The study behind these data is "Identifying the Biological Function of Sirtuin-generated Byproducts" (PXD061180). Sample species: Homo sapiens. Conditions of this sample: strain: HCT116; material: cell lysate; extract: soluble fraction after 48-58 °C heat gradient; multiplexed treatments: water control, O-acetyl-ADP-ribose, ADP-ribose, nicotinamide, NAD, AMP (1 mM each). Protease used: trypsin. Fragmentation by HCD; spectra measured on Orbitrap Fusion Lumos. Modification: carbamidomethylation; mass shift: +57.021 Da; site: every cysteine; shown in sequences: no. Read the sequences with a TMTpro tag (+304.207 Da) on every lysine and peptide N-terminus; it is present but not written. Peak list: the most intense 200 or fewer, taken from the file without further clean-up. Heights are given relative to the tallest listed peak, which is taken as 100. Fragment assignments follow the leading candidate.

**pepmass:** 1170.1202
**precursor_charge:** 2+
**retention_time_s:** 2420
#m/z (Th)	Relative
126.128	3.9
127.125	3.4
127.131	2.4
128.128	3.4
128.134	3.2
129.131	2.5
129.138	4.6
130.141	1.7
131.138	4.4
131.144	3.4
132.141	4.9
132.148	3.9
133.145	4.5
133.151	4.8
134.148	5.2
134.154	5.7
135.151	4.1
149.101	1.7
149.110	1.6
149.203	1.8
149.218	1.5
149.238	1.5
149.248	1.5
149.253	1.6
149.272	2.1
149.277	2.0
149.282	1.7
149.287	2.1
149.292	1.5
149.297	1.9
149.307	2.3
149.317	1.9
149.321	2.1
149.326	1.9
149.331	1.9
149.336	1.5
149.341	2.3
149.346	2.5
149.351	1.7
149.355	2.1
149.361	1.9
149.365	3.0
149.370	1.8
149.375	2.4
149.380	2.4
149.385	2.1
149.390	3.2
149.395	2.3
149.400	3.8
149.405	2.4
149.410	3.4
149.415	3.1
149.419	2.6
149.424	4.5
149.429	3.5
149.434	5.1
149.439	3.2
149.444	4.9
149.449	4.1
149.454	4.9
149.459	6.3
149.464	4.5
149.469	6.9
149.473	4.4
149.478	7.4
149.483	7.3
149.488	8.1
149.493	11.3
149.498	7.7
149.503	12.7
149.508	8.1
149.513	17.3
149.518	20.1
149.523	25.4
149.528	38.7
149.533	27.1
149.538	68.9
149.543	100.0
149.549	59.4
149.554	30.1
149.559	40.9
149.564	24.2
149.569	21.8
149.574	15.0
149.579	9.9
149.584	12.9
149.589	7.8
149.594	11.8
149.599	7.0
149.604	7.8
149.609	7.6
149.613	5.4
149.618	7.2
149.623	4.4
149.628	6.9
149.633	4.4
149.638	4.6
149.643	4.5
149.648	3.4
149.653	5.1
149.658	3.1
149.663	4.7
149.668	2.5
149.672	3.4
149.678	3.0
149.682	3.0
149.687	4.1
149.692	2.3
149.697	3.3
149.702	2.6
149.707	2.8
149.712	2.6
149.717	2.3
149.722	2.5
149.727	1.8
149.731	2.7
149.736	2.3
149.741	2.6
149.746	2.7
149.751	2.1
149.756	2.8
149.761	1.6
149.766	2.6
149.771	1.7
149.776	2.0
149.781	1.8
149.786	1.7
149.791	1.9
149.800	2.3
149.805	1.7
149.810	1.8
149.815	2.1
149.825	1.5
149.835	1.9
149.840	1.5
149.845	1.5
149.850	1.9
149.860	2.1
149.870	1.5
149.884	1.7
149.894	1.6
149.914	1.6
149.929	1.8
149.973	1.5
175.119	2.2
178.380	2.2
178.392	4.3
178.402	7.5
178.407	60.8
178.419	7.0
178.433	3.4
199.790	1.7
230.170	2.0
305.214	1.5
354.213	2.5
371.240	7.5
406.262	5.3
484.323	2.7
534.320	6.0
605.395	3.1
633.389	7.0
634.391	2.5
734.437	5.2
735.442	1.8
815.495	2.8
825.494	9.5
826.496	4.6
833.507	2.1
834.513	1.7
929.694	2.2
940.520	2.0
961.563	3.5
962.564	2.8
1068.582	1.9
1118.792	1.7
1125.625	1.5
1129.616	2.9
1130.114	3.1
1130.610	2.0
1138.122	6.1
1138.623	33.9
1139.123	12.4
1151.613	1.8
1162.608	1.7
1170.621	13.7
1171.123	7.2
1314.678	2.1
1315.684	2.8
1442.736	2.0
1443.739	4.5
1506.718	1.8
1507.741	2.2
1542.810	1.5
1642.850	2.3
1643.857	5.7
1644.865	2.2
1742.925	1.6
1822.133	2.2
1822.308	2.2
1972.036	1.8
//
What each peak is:
126.128 → reporter ion
127.125 → reporter ion
127.131 → reporter ion
128.128 → reporter ion
128.134 → reporter ion
129.131 → reporter ion
129.138 → reporter ion
130.141 → reporter ion
131.138 → reporter ion
131.144 → reporter ion
132.141 → reporter ion
132.148 → reporter ion
133.145 → reporter ion
133.151 → reporter ion
134.148 → reporter ion
134.154 → reporter ion
135.151 → reporter ion
175.119 → y1+
305.214 → whole tag
354.213 → y3-NH3+
371.240 → y3+
406.262 → b1+
484.323 → y4+
534.320 → b2+
605.395 → a3+
633.389 → b3+
634.391 → b3+ 13C
734.437 → b4+
735.442 → b4+ 13C
815.495 → b5-H2O+
825.494 → y8+
826.496 → y8+ 13C
833.507 → b5+
834.513 → b5+ 13C
940.520 → y9+
961.563 → b6+
962.564 → b6+ 13C
1068.582 → y10+
1138.122 → prec-CH4SO++
1151.613 → y11-CH4SO+
1314.678 → y12-CH4SO+
1315.684 → y12-CH4SO+ 13C
1442.736 → y13-CH4SO+
1642.850 → y15-CH4SO+
Proposed sequence: TQVTVQYM(ox)QDNGAVIPVR (high)
Modifications: oxidation on M8
Formula: C95[13C]7H168N26[15N]2O32S
Explained intensity: 13%
Bonds covered: 12 of 17
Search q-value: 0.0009
Neutral mass: 2338.226 Da
Residues whose order the peaks leave open: Y7-M8, N11-V14, P16-V17